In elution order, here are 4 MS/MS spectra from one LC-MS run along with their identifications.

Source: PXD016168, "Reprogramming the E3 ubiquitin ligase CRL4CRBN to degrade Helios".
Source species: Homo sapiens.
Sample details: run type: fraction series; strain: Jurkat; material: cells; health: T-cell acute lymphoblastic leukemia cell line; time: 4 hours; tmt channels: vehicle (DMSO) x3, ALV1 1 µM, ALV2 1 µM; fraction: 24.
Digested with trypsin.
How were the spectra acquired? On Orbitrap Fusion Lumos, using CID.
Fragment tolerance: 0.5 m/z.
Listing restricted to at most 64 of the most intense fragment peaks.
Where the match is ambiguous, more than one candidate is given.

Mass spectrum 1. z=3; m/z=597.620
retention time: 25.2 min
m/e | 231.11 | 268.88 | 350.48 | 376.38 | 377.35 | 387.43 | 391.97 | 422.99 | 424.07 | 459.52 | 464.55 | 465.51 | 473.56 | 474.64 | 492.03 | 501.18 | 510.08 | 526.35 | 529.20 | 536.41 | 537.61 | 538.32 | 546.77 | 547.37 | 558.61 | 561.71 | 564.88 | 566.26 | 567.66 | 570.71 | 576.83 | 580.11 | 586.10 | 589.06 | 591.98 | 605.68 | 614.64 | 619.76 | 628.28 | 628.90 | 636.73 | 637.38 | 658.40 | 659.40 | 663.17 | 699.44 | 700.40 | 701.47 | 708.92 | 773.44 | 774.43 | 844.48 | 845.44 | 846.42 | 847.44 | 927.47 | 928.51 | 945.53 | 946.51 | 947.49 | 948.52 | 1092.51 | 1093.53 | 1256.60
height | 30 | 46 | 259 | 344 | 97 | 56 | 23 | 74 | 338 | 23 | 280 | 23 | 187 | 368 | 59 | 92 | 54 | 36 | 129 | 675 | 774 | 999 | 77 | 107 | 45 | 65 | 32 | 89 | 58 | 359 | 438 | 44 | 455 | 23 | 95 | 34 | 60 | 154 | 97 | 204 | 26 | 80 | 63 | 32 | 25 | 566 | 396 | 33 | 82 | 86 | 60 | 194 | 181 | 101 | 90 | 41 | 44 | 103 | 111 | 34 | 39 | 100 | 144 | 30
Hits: {"(+229.16)-NEGQDATM(+15.99)YC(+57.02)K(+229.16)": "99%"}
Share of listed intensity explained: 43%
Backbone bonds with an ion: 7 of 10
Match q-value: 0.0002
Organism: Homo sapiens
Observed mass: 1789.838 Da
Order taken from the database: N1-Q4
Explained peaks:
268.88	y2^2
350.48	y3^2
376.38	y1
377.35	y1 iso1
387.43	b5^2
422.99	b6^2
424.07	y4^2
464.55	b7-H2O^2
473.56	b7^2
474.64	y5^2
510.08	y6^2
536.41	y2
546.77	b8^2
591.98	parent-H2O^3
628.28	b9^2
658.40	b4
659.40	b4 iso1
699.44	y3
773.44	b5
844.48	b6
927.47	b7-H2O
928.51	b7-NH3
945.53	b7
1092.51	b8

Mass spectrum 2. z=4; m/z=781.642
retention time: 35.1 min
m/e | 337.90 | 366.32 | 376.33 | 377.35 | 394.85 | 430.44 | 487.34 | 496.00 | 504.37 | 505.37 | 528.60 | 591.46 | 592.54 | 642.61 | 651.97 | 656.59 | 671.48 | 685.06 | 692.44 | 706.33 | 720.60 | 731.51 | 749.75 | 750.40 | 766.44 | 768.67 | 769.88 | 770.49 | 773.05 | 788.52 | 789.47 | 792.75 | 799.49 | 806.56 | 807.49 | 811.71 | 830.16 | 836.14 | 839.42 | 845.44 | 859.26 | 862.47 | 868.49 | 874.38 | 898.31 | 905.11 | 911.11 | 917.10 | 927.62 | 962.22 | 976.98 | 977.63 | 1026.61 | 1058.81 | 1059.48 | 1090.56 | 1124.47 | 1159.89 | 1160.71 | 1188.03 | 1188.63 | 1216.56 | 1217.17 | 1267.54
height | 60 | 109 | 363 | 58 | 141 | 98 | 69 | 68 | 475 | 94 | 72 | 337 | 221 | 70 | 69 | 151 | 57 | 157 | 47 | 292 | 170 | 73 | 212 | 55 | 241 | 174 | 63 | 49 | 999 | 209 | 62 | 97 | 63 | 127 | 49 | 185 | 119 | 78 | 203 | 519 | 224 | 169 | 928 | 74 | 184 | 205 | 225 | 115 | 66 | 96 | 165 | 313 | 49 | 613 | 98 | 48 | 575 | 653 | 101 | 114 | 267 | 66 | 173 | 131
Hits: {"(+229.16)-GQQQQQQQQGAVGHGYYMAGGTSQK(+229.16)": "99%"}
Share of listed intensity explained: 39%
Backbone bonds with an ion: 14 of 24
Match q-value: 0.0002
Organism: Homo sapiens
Observed mass: 3122.539 Da
Order taken from the database: G1-Q4, G10-A11, V12-Y16
Explained peaks:
376.33	y1
377.35	y1 iso1
487.34	y2-NH3
504.37	y2
505.37	y2 iso1
591.46	y3
656.59	b9^2
671.48	b4
692.44	y4
720.60	b11^2
731.51	y5-H2O
788.52	y6-H2O
799.49	b5
806.56	y6
807.49	y6 iso1
927.62	b6
962.22	y17-H2O^2
976.98	b16^2
1058.81	b17^2
1124.47	b18^2
1159.89	b19^2
1188.03	b20^2
1216.56	b21^2
1267.54	b22^2

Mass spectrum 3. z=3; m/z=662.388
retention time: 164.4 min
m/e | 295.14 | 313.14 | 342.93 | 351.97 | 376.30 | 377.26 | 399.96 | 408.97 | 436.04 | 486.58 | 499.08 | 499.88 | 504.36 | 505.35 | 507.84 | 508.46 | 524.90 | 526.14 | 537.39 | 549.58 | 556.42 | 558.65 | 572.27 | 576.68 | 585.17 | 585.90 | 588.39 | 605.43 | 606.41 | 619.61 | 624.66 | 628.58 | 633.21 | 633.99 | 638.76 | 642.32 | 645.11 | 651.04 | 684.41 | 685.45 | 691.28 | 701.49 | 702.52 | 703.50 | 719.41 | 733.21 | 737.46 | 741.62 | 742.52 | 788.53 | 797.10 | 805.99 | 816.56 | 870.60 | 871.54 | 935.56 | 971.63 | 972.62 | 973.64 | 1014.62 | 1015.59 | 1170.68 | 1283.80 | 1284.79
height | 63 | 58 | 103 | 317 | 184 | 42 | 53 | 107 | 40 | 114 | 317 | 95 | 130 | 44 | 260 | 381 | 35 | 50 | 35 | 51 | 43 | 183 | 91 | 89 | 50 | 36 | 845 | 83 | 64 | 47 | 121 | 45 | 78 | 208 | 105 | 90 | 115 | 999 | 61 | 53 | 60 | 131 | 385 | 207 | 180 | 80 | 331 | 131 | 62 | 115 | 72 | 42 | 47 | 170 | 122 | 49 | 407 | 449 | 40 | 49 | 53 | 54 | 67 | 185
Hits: {"(+229.16)-LVWIETPTNPTQK(+229.16)": "99%"}
Share of listed intensity explained: 48%
Backbone bonds with an ion: 8 of 12
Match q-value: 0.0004
Organism: Homo sapiens
Observed mass: 1984.142 Da
Order taken from the database: L1-W3, I4-E5, P7-T8
Explained peaks:
351.97	y4^2
376.30	y1
377.26	y1 iso1
408.97	y5^2
486.58	b6^2
499.08	y7-H2O^2
504.36	y2
505.35	y2 iso1
507.84	y7^2
558.65	y8^2
576.68	b8-H2O^2
588.39	y3-NH3
605.43	y3
628.58	b3
642.32	b9^2
684.41	y4-H2O
702.52	y4
703.50	y4 iso1
741.62	b4 or b11^2
816.56	y5
870.60	b5
871.54	b5 iso1
971.63	b6
1014.62	y7
1283.80	b9

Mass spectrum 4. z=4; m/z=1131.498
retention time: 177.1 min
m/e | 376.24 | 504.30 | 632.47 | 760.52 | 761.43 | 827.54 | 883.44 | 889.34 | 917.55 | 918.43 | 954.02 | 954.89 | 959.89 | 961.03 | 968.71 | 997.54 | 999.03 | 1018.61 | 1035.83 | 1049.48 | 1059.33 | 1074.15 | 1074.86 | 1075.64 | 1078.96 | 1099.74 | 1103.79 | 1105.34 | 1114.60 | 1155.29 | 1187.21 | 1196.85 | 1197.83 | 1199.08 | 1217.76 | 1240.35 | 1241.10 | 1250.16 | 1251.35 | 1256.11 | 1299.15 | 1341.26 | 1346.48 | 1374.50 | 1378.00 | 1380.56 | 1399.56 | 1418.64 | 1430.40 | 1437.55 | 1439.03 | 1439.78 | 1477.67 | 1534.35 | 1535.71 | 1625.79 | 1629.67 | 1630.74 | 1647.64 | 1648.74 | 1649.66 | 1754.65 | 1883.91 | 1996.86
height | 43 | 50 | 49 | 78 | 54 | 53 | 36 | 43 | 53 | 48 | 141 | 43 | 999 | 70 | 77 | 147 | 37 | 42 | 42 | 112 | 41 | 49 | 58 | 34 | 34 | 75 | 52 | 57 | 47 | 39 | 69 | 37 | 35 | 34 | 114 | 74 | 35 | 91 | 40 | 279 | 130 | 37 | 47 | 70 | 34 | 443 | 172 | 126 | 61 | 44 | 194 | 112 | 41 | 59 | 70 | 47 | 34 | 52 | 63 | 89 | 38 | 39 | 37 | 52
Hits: {"(+42.01)-ATGGGPFEDGMNDQDLPNWSNENVDDRLNNM(+15.99)DWGAQQK(+229.16)": "90%"}
Share of listed intensity explained: 35%
Backbone bonds with an ion: 7 of 37
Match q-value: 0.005
Organism: Homo sapiens
Observed mass: 4521.963 Da
Order taken from the database: A1-D15, P17-W19, S20-W33, G34-A35
Explained peaks:
376.24	y1
504.30	y2
632.47	y3
760.52	y5
959.89	y22^3
997.54	y23^3
1114.60	b21-H2O^2
1240.35	y19^2
1418.64	y10-H2O
1439.03	y22^2
1629.67	b16-H2O
1630.74	b16-NH3
1647.64	b16